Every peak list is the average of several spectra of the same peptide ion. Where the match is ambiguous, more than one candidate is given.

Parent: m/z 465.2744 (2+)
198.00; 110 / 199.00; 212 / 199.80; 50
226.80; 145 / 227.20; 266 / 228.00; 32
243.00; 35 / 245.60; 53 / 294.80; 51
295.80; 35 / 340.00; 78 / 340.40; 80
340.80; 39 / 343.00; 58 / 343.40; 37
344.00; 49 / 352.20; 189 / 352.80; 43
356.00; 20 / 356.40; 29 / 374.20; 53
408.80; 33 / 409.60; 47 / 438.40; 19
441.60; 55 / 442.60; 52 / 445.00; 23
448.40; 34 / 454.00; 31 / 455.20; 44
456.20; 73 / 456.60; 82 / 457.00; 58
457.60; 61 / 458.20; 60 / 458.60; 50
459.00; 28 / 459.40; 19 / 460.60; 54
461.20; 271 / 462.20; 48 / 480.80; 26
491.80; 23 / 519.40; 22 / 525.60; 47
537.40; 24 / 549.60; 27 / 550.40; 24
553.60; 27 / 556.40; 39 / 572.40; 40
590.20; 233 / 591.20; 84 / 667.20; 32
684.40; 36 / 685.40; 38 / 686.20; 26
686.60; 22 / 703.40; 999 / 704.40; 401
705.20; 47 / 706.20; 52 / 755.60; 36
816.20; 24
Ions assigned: {"y3 +QAR": 374.20, "y4 +S": 461.20, "y5 +E": 590.20, "y6 +L": 703.40, "y6++": 352.20, "b2 +LL": 227.20, "b5 +LES": 556.40, "b6 +Q": 684.40, "y6-H2O": 685.40, "a2": 199.00, "y4 M+1": 462.20, "y5 M+1": 591.20, "y6 M+1": 704.40}
Leading candidate: LLLESQAR [very high, 99%]
Chemical formula: C40H72N12O13 | Monoisotopic mass: 928.5342 Da | Intensity explained: 56% | Residues whose order the peaks leave open: A7-R8

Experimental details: Taxon: Danio rerio. Fragmentation mode: CID. Fragment tolerance: 0.5 m/z.